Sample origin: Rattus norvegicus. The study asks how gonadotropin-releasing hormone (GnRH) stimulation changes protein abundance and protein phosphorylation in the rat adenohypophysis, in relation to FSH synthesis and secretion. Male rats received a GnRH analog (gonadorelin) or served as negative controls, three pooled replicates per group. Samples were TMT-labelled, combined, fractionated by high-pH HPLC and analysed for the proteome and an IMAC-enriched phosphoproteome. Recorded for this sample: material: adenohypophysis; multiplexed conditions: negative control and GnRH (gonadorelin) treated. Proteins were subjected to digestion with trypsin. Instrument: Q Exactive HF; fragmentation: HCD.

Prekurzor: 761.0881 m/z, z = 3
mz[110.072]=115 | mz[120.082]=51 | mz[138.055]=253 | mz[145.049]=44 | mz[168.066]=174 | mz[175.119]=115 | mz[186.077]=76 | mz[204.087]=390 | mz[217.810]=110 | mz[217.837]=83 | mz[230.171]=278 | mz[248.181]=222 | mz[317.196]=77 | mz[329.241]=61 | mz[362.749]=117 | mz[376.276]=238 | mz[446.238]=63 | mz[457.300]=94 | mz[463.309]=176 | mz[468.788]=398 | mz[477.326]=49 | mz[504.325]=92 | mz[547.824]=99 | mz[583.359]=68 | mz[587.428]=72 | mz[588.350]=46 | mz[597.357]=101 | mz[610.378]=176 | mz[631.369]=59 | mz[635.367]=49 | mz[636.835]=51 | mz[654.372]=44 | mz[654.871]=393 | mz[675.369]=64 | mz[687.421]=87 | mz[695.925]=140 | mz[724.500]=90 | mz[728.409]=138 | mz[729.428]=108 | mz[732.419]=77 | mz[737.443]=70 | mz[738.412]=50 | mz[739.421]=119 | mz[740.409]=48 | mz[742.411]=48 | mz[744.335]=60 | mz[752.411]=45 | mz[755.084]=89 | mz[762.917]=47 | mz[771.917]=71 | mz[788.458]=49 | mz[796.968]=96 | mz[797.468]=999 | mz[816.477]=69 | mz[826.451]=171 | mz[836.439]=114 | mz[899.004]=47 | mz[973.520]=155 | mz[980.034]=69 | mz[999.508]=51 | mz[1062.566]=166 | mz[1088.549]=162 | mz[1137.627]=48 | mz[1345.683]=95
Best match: (tmt)-K(tmt)HPDASVN(deam)FSEFSK(tmt)
How sure: 0.99
PTMs: a TMT 6/10/11-plex tag on the N-terminus, a TMT 6/10/11-plex tag on K1, deamidation on N8 and a TMT 6/10/11-plex tag on K14; Calculated monoisotopic mass: 2280.2359 Da; Error: +2.9 ppm; Intensity explained: 42%
Marked peaks: imm(H) = 110.072, imm(F) = 120.082, intact tag = 230.171, b2++ = 362.749, y1 = 376.276, y2 = 463.309, b4++ = 468.788, b6++ = 547.824, b1 = 587.428, b7-H2O++ = 588.350, b7++ = 597.357, y3 = 610.378, b8++ = 654.871, b9++ = 728.409, y4 = 739.421, p-H2O+++ = 755.084, b10-H2O++ = 762.917, b10++ = 771.917, y5 = 826.451, b11++ = 836.439, y6 = 973.520, y7 = 1088.549, y10 = 1345.683